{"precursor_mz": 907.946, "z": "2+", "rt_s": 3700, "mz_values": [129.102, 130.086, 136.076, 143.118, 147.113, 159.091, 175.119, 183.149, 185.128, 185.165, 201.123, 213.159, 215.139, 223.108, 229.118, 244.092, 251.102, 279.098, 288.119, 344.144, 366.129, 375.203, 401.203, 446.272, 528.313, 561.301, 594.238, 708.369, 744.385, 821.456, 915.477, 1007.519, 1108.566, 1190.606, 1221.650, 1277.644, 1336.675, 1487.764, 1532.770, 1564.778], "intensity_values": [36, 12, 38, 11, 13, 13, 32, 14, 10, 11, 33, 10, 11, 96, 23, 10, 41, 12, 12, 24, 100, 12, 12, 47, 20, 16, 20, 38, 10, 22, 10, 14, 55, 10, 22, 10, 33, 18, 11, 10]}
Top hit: SYDLDITE(cam)IFDGNKK [very likely]
Mods: carbamidomethylation on E8
Elemental formula: C80H123N19O29
Calculated monoisotopic mass: 1813.8734 Da
Matched intensity: 78%
Bonds covered: 11 of 14
Precursor neutral mass: 1813.877 Da
Order not fixed by the main ion series: S1-Y2, G12-K14
Fragment assignments: 147.113 is y1, 446.272 is y4, 561.301 is y5, 708.369 is y6, 821.456 is y7, 1007.519 is y8, 1108.566 is y9, 1221.650 is y10, 1336.675 is y11, 1564.778 is y13, 251.102 is b2, 366.129 is b3, 594.238 is b5, 129.102 is y1-H2O, 130.086 is y1-NH3, 223.108 is a2, 201.123 is int. DL-CO, 215.139 is int. IT, 229.118 is int. DL, 279.098 is int. YD, 288.119 is int. TE(cam), 344.144 is int. DLD, 401.203 is int. ITE(cam), 136.076 is immonium Y

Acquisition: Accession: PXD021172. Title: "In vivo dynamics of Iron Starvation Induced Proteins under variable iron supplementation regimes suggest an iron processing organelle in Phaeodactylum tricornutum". The material is from Phaeodactylum tricornutum. The study follows the in vivo localisation of fluorescently tagged iron starvation induced proteins in the diatom Phaeodactylum tricornutum under different iron sources and iron status. A global proteomic analysis compared iron-deficient cells with iron-deficient cells exposed to the siderophore-analogue gallium-desferrichrome (Ga(III)-DFCH) to identify cellular responses to siderophores. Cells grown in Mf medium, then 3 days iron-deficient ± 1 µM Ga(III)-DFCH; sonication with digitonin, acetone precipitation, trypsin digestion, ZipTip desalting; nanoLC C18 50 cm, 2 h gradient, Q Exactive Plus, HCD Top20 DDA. Experimental condition: material: cells. The digestion used trypsin. Instrument: Q Exactive Plus.